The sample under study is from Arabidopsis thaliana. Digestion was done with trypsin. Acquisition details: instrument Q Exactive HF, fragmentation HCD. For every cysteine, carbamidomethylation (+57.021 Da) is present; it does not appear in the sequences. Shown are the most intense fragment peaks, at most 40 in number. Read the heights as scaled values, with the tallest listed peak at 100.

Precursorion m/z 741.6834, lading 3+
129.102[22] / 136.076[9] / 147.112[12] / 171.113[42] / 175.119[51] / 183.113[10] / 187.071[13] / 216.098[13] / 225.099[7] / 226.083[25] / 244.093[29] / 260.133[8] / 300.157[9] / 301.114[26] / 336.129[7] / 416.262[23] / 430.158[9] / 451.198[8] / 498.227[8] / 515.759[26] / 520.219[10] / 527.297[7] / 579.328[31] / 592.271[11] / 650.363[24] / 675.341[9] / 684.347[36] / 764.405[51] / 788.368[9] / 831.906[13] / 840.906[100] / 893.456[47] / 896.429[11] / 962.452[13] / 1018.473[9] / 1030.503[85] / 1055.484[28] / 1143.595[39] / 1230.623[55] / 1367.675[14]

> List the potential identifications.
#1 IGENEPSEHSIHENAYGLAR: 99%

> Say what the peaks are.
840.906  y15^2
1030.503  y9
1230.623  y11
175.119  y1
764.405  y7
893.456  y8
171.113  b2
1143.595  y10
684.347  y12^2
579.328  y5
244.093  internal EN
1055.484  y19^2
515.759  y9^2
301.114  internal GEN
226.083  internal EN-H2O
650.363  y6
416.262  y4
1367.675  y12
962.452  y17^2
831.906  y15-H2O^2
216.098  internal EN-CO
187.071  internal GE
896.429  y16-H2O^2
300.157  b3
675.341  y12-H2O^2
430.158  internal GENE
136.076  imm Y
1018.473  y18-NH3^2
451.198  internal PSEH
225.099  internal HS

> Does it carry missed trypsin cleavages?
No site was missed.